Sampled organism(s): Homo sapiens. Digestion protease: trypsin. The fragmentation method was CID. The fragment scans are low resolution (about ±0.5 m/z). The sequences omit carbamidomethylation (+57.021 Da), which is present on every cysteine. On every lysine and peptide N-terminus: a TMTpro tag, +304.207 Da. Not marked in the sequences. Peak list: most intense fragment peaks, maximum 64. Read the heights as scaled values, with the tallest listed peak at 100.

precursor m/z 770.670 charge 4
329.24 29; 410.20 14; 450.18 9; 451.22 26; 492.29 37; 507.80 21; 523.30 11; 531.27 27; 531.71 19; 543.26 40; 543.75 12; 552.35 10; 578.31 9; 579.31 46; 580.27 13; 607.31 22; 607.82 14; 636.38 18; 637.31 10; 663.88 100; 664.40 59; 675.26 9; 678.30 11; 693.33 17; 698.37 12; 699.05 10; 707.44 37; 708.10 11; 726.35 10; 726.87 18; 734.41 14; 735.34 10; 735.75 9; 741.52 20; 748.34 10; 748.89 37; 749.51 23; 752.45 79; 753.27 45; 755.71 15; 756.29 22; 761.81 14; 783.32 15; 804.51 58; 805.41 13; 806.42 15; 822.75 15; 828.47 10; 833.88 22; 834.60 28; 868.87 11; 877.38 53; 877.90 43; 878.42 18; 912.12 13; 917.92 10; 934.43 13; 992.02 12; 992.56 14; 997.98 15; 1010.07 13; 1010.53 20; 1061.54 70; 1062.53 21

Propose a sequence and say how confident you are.
ALFPAPLAQISTPM(ox)FLPSAQVSYPGR (high)

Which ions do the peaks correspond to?
329.24: y3, 492.29: y4, 531.27: y10(2+), 579.31: y5, 580.27: y5 13C, 636.38: b3, 637.31: b3 13C, 678.30: y6, 783.32: y14(2+), 804.51: b5, 805.41: b5 13C, 806.42: y7, 833.88: y15(2+), 877.90: y16(2+), 997.98: y18(2+), 1010.07: b16(2+), 1061.54: y10, 1062.53: y10 13C

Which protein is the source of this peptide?
RING finger protein 214 (RNF214, Q8ND24), residues 622 to 647.

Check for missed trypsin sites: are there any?
Zero.

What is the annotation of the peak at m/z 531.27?
The peak at m/z 531.27 is y10(2+): the last 10 residues (PSAQVSYPGR), charge 2+.